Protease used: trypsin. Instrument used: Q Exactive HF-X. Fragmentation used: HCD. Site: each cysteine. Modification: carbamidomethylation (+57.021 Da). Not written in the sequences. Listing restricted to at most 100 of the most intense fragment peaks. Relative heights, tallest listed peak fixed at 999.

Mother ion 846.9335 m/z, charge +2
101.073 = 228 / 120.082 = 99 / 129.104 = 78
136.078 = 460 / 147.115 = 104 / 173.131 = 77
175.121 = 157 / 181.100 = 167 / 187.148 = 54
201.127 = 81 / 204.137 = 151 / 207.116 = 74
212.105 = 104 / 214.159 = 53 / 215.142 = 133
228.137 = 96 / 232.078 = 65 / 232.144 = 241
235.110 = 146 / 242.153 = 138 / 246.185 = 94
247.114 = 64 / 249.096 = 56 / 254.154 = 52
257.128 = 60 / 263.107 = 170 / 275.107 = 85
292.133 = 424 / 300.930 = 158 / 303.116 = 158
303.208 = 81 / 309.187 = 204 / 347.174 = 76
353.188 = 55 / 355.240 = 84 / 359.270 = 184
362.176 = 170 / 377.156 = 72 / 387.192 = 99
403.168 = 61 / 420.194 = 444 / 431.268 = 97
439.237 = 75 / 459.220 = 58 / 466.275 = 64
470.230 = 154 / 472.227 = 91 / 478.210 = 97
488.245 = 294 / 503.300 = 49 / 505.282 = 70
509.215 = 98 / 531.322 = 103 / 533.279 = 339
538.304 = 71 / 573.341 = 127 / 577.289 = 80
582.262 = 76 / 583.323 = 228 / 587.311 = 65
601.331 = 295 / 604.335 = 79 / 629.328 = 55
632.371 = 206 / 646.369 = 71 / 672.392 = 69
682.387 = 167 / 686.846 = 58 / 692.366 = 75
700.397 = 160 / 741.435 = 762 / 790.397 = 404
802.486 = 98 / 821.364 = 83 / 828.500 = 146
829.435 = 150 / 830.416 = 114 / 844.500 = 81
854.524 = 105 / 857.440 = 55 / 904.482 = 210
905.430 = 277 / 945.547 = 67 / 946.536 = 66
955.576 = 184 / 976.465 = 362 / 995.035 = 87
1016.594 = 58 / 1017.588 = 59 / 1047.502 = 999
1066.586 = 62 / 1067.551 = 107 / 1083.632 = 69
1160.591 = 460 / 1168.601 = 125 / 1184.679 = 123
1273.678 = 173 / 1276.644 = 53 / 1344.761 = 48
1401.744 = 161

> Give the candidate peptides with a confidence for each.
YQQLIAADGGVVMDGR, 99%

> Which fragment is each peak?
{"175.121": "y1", "232.144": "y2", "347.174": "y3", "478.210": "y4", "577.289": "y5", "790.397": "y8", "905.430": "y9", "976.465": "y10", "1047.502": "y11", "1160.591": "y12", "1273.678": "y13", "1401.744": "y14", "292.133": "b2", "420.194": "b3", "533.279": "b4", "646.369": "b5", "387.192": "y8-NH3^2", "692.366": "y14-H2O^2", "275.107": "b2-NH3", "403.168": "b3-NH3", "505.282": "a4", "355.240": "internal QLI", "101.073": "imm(Q)", "136.078": "imm(Y)"}
Likely also present: AYYETYGMNVNITR (2+), giving b2 235.110, y4 503.300, y8 904.482, y9 1067.551, y10 1168.601